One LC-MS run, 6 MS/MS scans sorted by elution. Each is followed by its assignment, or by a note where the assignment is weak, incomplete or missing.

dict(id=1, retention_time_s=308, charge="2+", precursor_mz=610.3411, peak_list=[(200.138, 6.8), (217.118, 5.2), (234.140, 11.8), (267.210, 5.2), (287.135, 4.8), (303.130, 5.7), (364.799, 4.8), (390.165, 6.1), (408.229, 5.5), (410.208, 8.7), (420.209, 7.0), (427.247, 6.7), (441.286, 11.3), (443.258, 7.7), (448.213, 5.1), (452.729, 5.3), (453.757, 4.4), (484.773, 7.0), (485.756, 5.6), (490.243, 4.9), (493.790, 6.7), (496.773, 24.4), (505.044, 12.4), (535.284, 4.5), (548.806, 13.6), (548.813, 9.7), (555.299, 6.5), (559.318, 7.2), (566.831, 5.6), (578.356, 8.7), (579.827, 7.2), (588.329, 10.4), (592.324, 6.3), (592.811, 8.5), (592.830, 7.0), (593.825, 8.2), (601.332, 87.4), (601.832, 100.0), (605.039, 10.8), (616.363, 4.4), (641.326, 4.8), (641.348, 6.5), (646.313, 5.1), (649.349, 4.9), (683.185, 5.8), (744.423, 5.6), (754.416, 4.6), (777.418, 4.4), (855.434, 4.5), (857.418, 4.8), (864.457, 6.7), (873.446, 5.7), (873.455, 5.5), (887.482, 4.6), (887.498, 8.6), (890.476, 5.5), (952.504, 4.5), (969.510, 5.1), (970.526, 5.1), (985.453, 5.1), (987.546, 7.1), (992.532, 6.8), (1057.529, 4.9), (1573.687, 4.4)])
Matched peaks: y6 (649.349), y7 (777.418), y8 (864.457), y9 (992.532), y9(2+) (496.773), b4 (443.258), b8 (873.446), y2-NH3 (217.118), b6-NH3 (641.326), b8-H2O (855.434), b9-NH3 (969.510), b10-H2O(2+) (548.806), a2 (200.138), p-H2O(2+) (601.332), p-NH3(2+) (601.832), internal SQS (303.130), internal SQSS (390.165)
Likeliest peptide: QVKSQSSQLKS
Match confidence: 90%
Alternative assignments: n/a
Backbone bonds with an ion: 5 of 10
Observed mass: 1218.668 Da

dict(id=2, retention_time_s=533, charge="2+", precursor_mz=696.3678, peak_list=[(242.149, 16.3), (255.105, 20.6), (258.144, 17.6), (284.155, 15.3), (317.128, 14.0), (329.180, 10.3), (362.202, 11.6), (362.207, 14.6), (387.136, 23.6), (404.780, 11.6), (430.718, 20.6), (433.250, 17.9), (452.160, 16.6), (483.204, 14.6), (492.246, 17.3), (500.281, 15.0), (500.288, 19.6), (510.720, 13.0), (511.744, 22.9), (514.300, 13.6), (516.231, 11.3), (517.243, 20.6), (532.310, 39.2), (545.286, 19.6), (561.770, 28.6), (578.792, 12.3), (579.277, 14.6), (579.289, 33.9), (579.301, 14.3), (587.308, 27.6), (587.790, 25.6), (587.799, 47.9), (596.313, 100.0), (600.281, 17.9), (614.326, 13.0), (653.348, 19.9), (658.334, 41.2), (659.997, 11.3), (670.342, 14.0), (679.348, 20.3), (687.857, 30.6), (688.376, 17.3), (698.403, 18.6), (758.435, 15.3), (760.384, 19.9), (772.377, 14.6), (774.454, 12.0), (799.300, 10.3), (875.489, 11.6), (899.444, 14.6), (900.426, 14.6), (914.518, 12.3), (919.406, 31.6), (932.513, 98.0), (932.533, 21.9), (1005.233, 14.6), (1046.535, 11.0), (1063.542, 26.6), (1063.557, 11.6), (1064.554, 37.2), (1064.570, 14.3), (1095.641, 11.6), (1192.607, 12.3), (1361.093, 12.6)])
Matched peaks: y3 (362.202), y5 (532.310), y7 (774.454), y8 (875.489), y9 (932.513), y10 (1063.557), y11(2+) (596.313), b3 (329.180), b5 (517.243), b8(2+) (430.718), y2-NH3 (258.144), y5-H2O (514.300), y9-H2O (914.518), y10-NH3 (1046.535), y11-H2O(2+) (587.308), y11-NH3(2+) (587.799), b6-H2O (600.281), p-NH3(2+) (687.857), internal QMG (317.128)
Likeliest peptide: SLQMGTNKVASQK
Match confidence: 99%
Alternative assignments: n/a
Backbone bonds with an ion: 7 of 12
Observed mass: 1390.721 Da

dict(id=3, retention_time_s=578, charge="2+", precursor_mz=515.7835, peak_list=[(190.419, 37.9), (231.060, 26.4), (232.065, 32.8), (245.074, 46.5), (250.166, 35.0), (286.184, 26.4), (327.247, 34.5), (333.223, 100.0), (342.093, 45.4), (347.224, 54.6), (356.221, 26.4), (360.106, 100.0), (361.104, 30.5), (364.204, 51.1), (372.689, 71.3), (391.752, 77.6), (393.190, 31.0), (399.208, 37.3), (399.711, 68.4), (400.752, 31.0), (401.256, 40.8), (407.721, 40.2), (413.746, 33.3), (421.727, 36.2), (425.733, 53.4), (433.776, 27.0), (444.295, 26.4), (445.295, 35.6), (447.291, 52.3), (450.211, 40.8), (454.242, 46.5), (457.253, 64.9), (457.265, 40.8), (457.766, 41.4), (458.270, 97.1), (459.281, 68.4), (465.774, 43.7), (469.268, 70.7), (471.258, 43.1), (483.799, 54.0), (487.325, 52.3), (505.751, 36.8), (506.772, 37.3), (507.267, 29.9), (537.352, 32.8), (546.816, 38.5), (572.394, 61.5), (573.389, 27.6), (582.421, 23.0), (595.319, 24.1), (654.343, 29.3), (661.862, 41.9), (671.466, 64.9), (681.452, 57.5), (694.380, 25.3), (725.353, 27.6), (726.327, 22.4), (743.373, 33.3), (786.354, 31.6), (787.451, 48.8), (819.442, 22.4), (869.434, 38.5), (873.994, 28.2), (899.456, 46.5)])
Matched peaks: y4 (444.295), y5 (572.394), y6 (671.466), y7(2+) (400.752), y8(2+) (458.270), b2 (231.060), b3 (360.106), b6 (743.373), b7(2+) (421.727), b8(2+) (471.258), y7-H2O(2+) (391.752), b3-H2O (342.093), b6-H2O (725.353), p-H2O(2+) (506.772), p-NH3(2+) (507.267)
Likeliest peptide: DDEVKRVVA
Match confidence: 99%
Alternative assignments: n/a
Backbone bonds with an ion: 8 of 8
Observed mass: 1029.552 Da

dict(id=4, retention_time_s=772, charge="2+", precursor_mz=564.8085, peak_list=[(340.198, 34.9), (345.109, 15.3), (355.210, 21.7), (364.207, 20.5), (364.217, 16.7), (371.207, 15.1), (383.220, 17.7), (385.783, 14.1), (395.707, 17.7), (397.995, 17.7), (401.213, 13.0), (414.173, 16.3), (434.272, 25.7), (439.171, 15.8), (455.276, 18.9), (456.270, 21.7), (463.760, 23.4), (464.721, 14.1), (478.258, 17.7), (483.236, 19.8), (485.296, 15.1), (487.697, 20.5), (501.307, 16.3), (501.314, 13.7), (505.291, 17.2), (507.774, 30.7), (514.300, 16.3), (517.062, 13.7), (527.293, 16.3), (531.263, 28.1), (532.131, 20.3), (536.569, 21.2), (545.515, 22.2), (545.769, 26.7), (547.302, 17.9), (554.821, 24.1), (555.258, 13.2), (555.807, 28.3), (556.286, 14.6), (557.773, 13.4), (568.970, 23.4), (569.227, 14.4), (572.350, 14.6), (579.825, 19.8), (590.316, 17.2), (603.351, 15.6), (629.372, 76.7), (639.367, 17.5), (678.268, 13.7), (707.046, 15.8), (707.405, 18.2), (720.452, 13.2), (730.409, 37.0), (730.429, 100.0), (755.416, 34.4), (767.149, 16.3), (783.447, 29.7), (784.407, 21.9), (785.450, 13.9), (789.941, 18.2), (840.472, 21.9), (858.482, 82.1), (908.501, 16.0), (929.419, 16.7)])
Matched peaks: y5 (501.314), y6 (572.350), y7 (629.372), y10 (858.482), b10 (784.407), b13(2+) (527.293), y9-H2O (783.447), y10-H2O (840.472), p-H2O(2+) (555.807)
Likeliest peptide: AGAAGATGARGLVG
Match confidence: 99%
Alternative assignments: n/a
Backbone bonds with an ion: 6 of 13
Observed mass: 1127.602 Da

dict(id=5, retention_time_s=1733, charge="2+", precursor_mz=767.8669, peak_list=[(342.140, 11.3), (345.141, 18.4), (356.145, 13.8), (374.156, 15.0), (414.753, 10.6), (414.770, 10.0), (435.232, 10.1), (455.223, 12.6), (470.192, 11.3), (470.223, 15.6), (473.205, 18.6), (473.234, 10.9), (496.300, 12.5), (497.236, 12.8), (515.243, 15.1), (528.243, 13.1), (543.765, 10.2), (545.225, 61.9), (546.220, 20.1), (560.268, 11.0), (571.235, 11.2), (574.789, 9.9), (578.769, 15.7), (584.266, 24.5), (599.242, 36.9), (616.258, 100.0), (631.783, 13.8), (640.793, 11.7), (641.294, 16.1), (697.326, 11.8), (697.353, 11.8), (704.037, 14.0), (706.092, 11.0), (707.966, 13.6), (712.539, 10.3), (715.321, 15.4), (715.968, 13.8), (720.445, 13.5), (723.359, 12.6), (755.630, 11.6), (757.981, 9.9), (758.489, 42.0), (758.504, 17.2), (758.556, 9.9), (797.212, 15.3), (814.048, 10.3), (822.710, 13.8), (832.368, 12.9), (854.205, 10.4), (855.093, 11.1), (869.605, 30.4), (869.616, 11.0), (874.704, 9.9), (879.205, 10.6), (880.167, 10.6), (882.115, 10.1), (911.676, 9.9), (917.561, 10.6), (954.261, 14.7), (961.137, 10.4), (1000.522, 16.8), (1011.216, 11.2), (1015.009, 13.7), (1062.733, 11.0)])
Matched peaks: b3 (374.156), b5 (545.225), b6 (616.258), b7 (715.321), y6-H2O (560.268), b3-H2O (356.145), b4-H2O (470.192), b6-NH3 (599.242), b7-H2O (697.326), internal TEN (345.141)
Likeliest peptide: [Acetyl]-TTENGAVELGSQSLS
Match confidence: 85%
Alternative assignments: n/a
Backbone bonds with an ion: 4 of 14
Observed mass: 1533.719 Da

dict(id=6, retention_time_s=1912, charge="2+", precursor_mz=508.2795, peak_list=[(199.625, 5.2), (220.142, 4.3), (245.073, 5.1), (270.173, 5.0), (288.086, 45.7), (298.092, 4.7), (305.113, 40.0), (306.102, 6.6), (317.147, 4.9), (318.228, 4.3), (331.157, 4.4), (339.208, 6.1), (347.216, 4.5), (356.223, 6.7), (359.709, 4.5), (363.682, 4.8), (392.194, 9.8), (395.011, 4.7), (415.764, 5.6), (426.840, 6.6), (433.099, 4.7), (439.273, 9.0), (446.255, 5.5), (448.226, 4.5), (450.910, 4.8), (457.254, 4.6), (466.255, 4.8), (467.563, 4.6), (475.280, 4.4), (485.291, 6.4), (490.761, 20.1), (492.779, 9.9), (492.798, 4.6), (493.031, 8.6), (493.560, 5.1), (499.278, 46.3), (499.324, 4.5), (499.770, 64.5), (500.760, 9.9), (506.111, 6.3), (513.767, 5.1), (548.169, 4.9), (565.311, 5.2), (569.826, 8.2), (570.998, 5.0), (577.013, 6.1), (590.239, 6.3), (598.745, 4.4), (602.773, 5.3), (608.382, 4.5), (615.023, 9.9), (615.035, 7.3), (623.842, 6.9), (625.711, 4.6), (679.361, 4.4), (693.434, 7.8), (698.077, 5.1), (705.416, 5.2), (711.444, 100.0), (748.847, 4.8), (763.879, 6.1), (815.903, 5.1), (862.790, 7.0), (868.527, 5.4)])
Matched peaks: -
Likeliest peptide: none found
Observed mass: 1014.544 Da

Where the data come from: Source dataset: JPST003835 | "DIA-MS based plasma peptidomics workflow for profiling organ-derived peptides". In terms of species, the sample is from Mus musculus. Endogenous peptide extraction from mouse plasma (6 µL equivalent) and organs (400 µg equivalent); timsTOF HT LC-MS with DDA and DIA acquisition; some liver DDA runs compare precursor charge ranges 1-5 and 2-5. Recorded for this sample: material: muscle; extract: endogenous peptide extract. Enzyme: none (no digestion step). Mass spectrometer: timsTOF HT.